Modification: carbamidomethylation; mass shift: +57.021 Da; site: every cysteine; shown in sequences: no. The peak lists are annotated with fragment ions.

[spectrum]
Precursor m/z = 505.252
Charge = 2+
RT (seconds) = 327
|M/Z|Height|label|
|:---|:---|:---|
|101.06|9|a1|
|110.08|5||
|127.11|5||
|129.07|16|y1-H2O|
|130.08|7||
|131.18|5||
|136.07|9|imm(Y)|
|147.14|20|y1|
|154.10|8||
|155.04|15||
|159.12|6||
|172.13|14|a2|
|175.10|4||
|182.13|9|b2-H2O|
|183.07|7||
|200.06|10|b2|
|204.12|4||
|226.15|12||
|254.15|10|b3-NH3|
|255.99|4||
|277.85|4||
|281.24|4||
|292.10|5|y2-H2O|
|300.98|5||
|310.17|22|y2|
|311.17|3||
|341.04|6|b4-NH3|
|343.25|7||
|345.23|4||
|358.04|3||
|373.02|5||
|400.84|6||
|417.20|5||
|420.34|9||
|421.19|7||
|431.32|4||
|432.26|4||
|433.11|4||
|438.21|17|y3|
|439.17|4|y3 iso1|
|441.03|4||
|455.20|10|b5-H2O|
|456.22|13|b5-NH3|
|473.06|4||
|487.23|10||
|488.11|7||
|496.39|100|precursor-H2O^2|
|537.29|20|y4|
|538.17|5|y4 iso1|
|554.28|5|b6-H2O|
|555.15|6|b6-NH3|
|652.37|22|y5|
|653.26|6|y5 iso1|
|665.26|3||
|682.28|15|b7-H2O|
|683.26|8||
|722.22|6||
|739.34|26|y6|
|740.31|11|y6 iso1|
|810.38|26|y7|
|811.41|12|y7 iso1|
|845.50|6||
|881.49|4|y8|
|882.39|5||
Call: QAASDVQYK (99%)
Elemental formula: C43H68N12O16
Backbone bonds with an ion: 8 of 8
Protein's organism: Homo sapiens

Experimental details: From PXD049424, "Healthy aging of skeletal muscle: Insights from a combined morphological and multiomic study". Biological source: Homo sapiens. The sample: material: skeletal muscle biopsy; clinical group: healthy (no neuromuscular disorder); extract: whole tissue protein lysate, tryptic digest. Enzyme: trypsin. Instrument: Orbitrap Fusion Lumos (fragmentation by HCD). Expect fragment mass errors of up to 0.5 m/z.